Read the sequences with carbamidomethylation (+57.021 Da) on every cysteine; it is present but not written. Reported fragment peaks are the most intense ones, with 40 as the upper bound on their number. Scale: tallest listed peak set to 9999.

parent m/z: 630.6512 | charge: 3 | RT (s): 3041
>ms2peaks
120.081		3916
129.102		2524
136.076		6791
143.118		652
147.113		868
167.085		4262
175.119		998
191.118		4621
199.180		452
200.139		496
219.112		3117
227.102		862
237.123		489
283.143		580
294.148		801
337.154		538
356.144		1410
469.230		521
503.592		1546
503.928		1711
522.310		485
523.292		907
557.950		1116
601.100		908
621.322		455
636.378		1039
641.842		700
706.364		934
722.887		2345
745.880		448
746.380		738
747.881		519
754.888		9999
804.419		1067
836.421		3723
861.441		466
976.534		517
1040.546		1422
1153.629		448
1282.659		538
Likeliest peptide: AFYPEEISSMVLTKM(ox)K (secure, 99%)
Mods: oxidation on M15 | Molecular formula: C85H136N18O26S2 | Precursor error: +0.2 ppm | Cleavages seen: 10 of 15 | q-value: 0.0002 | Measured neutral mass: 1888.932 Da | Order not fixed by the main ion series: A1-F2, S8-V11, T13-K14
Interpreted peaks: immonium F (120.081); y1-H2O (129.102); immonium Y (136.076); y1 (147.113); a2 (191.118); b2 (219.112); internal PE (227.102); y2 (294.148); internal PEE (356.144); internal PEEI (469.230); y13+++ (503.592); y13+++ isotope (503.928); y4 (523.292); y14+++ (557.950); y5 (636.378); y11++ (641.842); y12++ (706.364); y13-CH4SO++ (722.887); y13-H2O++ (745.880); y13-NH3++ (746.380); y13++ (754.888); y14-CH4SO++ (804.419); y14++ (836.421); y9 (1040.546); y10 (1153.629); y11 (1282.659)

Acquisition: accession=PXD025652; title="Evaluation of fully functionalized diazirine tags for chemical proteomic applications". Derived from Homo sapiens. Digested with trypsin. The instrument was Orbitrap Fusion Lumos, and the fragmentation method was HCD.